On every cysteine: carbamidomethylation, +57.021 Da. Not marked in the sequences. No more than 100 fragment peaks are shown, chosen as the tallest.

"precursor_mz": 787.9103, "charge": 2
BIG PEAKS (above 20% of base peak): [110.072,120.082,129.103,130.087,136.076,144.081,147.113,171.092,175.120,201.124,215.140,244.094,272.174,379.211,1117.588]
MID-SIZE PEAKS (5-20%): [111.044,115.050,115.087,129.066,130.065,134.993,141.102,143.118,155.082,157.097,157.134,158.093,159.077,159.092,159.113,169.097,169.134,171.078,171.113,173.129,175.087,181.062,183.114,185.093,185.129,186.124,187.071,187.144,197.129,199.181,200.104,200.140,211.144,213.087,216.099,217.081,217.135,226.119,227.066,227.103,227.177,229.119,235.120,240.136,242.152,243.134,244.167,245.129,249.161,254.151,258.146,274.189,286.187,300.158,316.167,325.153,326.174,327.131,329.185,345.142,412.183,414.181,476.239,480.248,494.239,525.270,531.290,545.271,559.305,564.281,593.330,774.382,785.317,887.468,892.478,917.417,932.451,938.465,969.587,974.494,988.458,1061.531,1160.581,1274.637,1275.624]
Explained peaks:
- 115.050: b2
- 120.082: imm(F)
- 129.103: y1-18
- 130.087: y1-17
- 147.113: y1
- 216.099: a3
- 244.094: b3
- 258.146: y2-18
- 480.248: y4
- 559.305: y10^2+
- 593.330: y5
- 892.478: y8
- 1117.588: y10
Peptide candidates:
#1 GGELTPQGEIIGFEK: 0.90
#2 GGETLPQGEIIGFEK: 0.05
Elemental formula: C70H111N17O24
Monoisotopic mass: 1573.7988 Da
Precursor mass error: +4.6 ppm
Backbone bonds with an ion: 7 of 14
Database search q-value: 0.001
Precursor neutral mass: 1573.806 Da

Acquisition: The study's record names Candidatus Kuenenia stuttgartensis and Candidatus Brocadia sapporoensis. The sample: material: enrichment culture biomass. Cleaved with trypsin. Measured on Q Exactive (HCD).